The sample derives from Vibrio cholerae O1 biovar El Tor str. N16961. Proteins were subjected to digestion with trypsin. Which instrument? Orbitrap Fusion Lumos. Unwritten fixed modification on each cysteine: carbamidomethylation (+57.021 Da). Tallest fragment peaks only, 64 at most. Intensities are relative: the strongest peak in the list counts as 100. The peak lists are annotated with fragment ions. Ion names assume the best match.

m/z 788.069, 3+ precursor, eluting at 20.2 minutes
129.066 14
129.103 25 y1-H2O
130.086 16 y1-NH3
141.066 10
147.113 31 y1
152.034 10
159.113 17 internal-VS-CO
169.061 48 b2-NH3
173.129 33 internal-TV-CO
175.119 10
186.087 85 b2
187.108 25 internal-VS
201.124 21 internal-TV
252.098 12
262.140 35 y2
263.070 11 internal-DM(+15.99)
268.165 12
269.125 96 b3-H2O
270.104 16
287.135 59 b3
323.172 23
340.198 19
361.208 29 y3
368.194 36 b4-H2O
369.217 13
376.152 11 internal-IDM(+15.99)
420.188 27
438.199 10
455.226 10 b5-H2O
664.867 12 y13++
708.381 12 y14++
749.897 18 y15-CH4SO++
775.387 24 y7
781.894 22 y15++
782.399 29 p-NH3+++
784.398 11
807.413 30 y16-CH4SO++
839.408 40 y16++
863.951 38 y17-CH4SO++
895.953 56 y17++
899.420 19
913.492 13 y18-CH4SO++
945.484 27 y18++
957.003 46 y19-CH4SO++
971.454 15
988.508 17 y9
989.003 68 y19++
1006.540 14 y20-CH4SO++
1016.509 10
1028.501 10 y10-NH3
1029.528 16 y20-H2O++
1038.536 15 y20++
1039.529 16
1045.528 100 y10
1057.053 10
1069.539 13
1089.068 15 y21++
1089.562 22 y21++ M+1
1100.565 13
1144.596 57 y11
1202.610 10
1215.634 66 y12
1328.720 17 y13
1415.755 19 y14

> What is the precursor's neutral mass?
In daltons, 2361.185, from (m/z − 1.00728) × 3.

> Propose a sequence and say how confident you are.
GQTVSVIDM(+15.99)SLAVGGRPTTDVDK (0.99)

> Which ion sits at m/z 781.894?
The peak at m/z 781.894 is y15++: the last 15 residues (MSLAVGGRPTTDVDK), charge 2+.